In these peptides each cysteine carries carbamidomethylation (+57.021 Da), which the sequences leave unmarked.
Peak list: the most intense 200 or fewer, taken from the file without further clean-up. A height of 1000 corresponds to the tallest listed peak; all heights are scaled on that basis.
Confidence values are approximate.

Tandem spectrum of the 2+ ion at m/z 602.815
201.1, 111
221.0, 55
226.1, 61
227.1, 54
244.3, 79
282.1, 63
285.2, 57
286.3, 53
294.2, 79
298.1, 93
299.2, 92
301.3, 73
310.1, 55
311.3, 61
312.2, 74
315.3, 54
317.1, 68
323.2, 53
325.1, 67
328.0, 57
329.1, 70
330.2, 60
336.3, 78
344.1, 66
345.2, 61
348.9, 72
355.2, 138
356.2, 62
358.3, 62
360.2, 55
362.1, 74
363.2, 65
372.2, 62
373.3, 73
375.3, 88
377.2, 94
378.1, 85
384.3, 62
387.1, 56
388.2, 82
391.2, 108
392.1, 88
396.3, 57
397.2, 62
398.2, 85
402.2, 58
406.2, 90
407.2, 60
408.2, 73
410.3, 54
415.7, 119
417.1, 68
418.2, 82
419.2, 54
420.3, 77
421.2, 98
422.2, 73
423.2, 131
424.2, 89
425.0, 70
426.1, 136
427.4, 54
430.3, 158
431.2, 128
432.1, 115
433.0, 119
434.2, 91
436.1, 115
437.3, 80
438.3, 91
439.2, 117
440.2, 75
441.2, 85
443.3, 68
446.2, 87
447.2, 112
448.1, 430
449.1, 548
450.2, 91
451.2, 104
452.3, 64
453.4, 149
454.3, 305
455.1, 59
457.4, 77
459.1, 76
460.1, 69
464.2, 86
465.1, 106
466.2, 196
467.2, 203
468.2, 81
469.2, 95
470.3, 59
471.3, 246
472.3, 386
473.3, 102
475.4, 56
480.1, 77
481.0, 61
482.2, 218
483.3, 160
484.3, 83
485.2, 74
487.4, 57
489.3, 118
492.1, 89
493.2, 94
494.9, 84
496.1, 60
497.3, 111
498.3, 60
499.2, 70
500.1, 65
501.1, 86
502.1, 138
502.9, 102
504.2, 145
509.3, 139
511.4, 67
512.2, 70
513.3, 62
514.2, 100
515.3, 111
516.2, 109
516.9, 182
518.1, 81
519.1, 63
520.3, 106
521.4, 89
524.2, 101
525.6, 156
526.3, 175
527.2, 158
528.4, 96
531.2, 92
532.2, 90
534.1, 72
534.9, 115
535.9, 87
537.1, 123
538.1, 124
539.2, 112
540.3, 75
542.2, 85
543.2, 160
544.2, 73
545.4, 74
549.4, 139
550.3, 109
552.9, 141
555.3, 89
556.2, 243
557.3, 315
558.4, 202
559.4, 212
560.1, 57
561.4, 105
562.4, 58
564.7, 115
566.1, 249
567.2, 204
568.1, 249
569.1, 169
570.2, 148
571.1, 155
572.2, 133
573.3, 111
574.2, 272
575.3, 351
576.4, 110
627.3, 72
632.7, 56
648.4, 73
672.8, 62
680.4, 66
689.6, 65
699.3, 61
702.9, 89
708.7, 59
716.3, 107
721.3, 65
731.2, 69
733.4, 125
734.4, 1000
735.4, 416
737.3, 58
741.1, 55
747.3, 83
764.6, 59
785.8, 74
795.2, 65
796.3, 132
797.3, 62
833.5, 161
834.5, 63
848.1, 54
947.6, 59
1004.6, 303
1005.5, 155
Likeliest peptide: SLGNVFDPVEK (0.98)
Elemental formula: C54H85N13O18; Matched intensity: 17%; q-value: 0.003; Protein: methionine--tRNA ligase (TCDM_05606, V5DEM3); Neutral mass: 1203.615 Da
Marked peaks: 375.3 -> y3 | 472.3 -> y4 | 734.4 -> y6 | 833.5 -> y7 | 947.6 -> y8 | 1004.6 -> y9 | 201.1 -> b2 | 372.2 -> b4 | 471.3 -> b5 | 733.4 -> b7 | 355.2 -> b4-NH3 | 454.3 -> b5-NH3 or y4-H2O | 473.3 -> y4 M+1 | 735.4 -> y6 M+1 | 834.5 -> y7 M+1 | 1005.5 -> y9 M+1

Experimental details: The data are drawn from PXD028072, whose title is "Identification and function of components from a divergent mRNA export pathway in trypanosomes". Sampled organism(s): Trypanosoma cruzi Dm28c. Experimental condition: strain: Dm28c; genotype: wild type. The digesting enzyme was trypsin. Mass spectrometer: LTQ Orbitrap XL ETD. Fragment tolerance: 0.5 m/z.